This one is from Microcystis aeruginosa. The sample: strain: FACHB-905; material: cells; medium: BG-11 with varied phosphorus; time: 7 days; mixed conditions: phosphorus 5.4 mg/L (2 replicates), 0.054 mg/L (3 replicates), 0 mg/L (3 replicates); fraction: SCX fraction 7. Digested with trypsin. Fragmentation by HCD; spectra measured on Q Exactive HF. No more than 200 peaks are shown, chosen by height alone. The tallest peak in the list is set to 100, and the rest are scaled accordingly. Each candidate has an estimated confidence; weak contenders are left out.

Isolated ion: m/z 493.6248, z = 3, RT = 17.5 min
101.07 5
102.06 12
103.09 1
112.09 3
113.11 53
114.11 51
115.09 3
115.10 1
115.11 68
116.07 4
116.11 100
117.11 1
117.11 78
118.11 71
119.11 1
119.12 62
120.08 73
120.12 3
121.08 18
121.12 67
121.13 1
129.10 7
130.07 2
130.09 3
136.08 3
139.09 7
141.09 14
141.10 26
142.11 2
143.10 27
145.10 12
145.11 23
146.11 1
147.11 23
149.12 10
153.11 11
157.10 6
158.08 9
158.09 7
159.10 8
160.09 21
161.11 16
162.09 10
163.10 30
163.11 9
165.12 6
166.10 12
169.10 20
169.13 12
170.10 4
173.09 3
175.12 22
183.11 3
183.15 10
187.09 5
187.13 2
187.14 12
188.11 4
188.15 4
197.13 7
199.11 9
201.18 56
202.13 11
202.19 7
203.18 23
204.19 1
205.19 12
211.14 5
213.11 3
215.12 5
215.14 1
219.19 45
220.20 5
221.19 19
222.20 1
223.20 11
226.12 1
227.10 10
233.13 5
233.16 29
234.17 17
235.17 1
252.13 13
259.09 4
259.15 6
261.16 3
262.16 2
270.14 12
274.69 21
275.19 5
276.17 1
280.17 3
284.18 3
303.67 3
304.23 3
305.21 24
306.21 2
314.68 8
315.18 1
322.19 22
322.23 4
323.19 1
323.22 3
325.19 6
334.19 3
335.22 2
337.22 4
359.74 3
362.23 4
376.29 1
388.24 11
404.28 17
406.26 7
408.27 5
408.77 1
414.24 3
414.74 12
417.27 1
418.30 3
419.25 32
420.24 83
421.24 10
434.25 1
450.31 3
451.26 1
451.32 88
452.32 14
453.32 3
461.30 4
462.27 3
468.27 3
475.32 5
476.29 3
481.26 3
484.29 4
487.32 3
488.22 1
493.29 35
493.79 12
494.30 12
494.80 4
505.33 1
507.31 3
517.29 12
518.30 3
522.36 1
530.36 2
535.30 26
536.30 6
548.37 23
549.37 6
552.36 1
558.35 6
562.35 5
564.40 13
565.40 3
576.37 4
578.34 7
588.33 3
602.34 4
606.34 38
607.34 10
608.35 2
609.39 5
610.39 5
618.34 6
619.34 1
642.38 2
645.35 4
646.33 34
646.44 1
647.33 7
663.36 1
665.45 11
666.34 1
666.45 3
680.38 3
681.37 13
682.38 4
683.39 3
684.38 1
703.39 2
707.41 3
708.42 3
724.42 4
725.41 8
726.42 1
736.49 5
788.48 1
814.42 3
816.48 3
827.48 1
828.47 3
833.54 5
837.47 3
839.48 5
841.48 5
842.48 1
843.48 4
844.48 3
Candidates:
  (+304.21)-N(+0.98)PEPATIK(+304.21): probable, 95%
Precursor error: -5.1 ppm | Explained intensity: 41% | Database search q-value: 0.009 | Protein match: Photosystem I reaction center subunit II (psaD, B0JH00) | Protein's organism: Microcystis aeruginosa | Precursor neutral mass: 1477.853 Da | Residues whose order the peaks leave open: none
Matched peaks: 116.11 tag reporter; 451.32 y1; 420.24 b1; 117.11 tag reporter; 118.11 tag reporter; 115.11 tag reporter; 121.12 tag reporter; 119.12 tag reporter; 113.11 tag reporter; 114.11 tag reporter; 646.33 b3; 305.21 cleaved tag; 452.32 y1 iso1; 252.13 internal PAT-H2O; 564.40 y2; 270.14 internal PAT; 517.29 b2; 102.06 imm E; 665.45 y3; 421.24 b1 iso1; 647.33 b3 iso1; 618.34 a3; 408.27 y5-H2O++; 833.54 y5; 736.49 y4; 120.12 tag reporter; 359.74 y4-H2O++; 666.45 y3 iso1; 518.30 b2 iso1; 565.40 y2 iso1; 453.32 y1 iso2; 814.42 b5; 306.21 cleaved tag iso1; 417.27 y5++; 408.77 y5-H2O++ iso1; 117.11 tag reporter; 619.34 a3 iso1; 115.10 tag reporter; 119.11 tag reporter